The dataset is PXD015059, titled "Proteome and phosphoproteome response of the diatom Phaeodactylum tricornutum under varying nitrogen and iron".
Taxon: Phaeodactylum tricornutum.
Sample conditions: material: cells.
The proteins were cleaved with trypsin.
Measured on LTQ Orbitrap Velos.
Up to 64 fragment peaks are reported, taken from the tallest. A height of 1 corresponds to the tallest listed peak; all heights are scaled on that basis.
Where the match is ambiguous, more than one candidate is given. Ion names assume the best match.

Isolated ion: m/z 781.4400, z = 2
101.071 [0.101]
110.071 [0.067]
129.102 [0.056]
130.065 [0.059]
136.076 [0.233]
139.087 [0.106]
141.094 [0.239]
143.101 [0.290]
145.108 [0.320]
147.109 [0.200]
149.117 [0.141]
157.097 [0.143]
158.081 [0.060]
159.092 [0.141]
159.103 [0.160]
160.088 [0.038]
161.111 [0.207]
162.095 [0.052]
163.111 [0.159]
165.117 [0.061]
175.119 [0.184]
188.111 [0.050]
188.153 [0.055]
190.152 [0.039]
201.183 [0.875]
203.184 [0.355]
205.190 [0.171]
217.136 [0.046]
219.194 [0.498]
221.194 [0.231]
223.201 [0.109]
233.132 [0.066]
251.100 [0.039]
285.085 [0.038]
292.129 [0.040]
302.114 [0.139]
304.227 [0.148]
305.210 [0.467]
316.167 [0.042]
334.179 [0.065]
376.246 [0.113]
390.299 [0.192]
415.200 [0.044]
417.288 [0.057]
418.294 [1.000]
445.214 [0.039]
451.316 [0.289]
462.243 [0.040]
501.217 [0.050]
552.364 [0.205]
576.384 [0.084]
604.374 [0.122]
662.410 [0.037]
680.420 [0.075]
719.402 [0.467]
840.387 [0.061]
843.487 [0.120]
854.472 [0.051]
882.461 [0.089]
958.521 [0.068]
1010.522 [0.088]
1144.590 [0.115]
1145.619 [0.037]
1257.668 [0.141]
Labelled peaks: 451.316 [y1], 552.364 [y2], 680.420 [y3], 843.487 [y4], 958.521 [y5], 1144.590 [y6], 418.294 [b1], 604.374 [b2], 719.402 [b3], 882.461 [b4], 1010.522 [b5], 662.410 [y3-H2O], 390.299 [a1], 576.384 [a2], 854.472 [a4], 101.071 [imm(Q)], 136.076 [imm(Y)], 159.092 [imm(W)], 305.210 [tag ion]
ID: (+304.21)-IWDYQTK(+304.21) - 0.99
Chemical formula: C59[13C]14H112N16[15N]2O19
Intensity explained: 39%
Cleavages seen: 6 of 6
From protein: Coatomer subunit beta' (COPbeta2, B7FZS9)
Organism: Phaeodactylum tricornutum
Measured neutral mass: 1560.865 Da
Order not shown by the fragments: none